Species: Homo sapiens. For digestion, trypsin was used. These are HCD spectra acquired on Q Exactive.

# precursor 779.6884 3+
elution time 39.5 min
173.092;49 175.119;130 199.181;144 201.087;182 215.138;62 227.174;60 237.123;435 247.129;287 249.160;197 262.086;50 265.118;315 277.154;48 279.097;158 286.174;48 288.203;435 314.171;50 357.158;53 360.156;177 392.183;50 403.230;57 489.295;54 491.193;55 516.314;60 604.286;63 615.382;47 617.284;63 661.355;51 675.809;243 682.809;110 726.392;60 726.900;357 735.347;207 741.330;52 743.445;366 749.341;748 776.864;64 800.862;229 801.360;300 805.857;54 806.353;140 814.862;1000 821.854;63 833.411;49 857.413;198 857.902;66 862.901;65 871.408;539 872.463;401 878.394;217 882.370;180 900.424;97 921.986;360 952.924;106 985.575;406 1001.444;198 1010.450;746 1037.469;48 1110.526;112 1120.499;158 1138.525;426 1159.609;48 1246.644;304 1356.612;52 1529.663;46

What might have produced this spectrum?
TYLNGDHVTHPDFMLYDALD (99%)

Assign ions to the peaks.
[(247.129, "y(2) +LD"), (265.118, "b(2) +TY"), (801.360, "b(7)"), (900.424, "b(8) +V"), (1138.525, "b(10) +TH"), (675.809, "b(12)(2+) +PD"), (749.341, "b(13)(2+) +F"), (814.862, "b(14)(2+) +M"), (871.408, "b(15)(2+) +L"), (952.924, "b(16)(2+) +Y"), (1010.450, "b(17)(2+) +D"), (805.857, "b(14)-H2O(2+)"), (806.353, "b(14)-NH3(2+)"), (862.901, "b(15)-NH3(2+)"), (1001.444, "b(17)-H2O(2+)"), (1037.469, "b(18)-NH3(2+)"), (237.123, "a(2)"), (1110.526, "a(10)"), (249.160, "int. YL-CO"), (277.154, "int. YL"), (279.097, "int. YD"), (360.156, "int. PDF"), (392.183, "int. LYD"), (491.193, "int. PDFM")]